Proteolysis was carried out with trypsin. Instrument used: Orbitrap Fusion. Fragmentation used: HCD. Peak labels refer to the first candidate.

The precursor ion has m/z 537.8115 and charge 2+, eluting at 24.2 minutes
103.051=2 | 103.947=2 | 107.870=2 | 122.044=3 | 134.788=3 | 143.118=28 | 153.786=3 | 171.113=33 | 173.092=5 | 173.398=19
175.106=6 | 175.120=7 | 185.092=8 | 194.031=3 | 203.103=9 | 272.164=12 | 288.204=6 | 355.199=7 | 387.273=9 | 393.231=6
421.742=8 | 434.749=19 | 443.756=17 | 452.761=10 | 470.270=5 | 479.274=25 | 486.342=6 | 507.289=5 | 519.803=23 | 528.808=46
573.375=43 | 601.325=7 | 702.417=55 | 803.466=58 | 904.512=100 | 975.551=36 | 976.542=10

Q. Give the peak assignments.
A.
ion	m/z
y_1 +R	175.120
y_2 +I	288.204
y_3 +V	387.273
y_4 +V	486.342
y_5 +S	573.375
y_6 +E	702.417
y_7 +T	803.466
y_8 +T	904.512
y_8(2+)	452.761
y_9 +A	975.551
b_2 +VA	171.113
b_3 +T	272.164
y_7-H2O(2+)	393.231
y_8-H2O(2+)	443.756
y_9-H2O(2+)	479.274
b_4-H2O	355.199
a_2	143.118
prec-H2O(2+)	528.808
int. AT	173.092
int. TT-H2O	185.092
int. TT	203.103

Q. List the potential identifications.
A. VATTESVVIR (prob. 99%)

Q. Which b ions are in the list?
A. b2 and b3.

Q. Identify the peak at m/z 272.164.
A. m/z 272.164 = b_3; the first 3 residues (VAT), charge 1+.

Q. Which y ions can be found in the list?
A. y1, y2, y3, y4, y5, y6, y7, y8 and y9.